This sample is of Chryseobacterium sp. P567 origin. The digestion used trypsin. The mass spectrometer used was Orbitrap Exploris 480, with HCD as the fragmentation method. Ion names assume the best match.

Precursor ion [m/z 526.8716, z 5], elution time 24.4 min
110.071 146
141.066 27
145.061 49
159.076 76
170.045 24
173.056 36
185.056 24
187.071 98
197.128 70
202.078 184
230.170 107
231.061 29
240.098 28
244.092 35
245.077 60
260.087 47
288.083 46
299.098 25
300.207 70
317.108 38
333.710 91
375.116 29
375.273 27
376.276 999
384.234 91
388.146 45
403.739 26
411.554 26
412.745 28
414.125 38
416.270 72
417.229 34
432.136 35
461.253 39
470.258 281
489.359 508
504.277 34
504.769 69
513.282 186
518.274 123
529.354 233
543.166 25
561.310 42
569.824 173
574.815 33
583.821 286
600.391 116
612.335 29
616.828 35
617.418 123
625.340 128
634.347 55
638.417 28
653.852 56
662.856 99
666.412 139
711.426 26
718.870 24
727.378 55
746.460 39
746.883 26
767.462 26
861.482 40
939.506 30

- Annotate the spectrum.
  376.276: y1, 489.359: y2, 617.418: y3, 746.460: y4, 861.482: y5, 416.270: b2, 529.354: b3, 666.412: b4, 333.710: b4^2, 767.462: b5, 384.234: b5^2, 412.745: b6^2, 939.506: b7, 470.258: b7^2, 583.821: b9^2, 634.347: b10^2, 662.856: b11^2, 727.378: b12^2, 600.391: y3-NH3, 403.739: b6-H2O^2, 461.253: b7-H2O^2, 518.274: b8-H2O^2, 574.815: b9-H2O^2, 625.340: b10-H2O^2, 653.852: b11-H2O^2, 718.870: b12-NH3^2, 746.883: b13-H2O^2, 638.417: a4, 141.066: internal-TG-H2O, 145.061: internal-GS, 159.076: internal-TG, 173.056: internal-GD, 187.071: internal-GE, 231.061: internal-DD, 244.092: internal-GEG, 245.077: internal-DE, 260.087: internal-SGD, 288.083: internal-GDD, 317.108: internal-GSGD, 375.116: internal-SGDD, 388.146: internal-TGDN, 110.071: imm H, 230.170: cleaved tag

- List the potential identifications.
  (+229.16)-SVIHTGDNLTGEGSGDDEQIK(+229.16) - 99%

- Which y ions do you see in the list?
  y1, y2, y3, y4 and y5.

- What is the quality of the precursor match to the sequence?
  Taking 526.8720 as the calculated m/z, the error equals -0.8 ppm.

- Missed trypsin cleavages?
  There are none.

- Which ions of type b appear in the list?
  b2, b3, b4, b5, b6, b7, b9, b10, b11 and b12.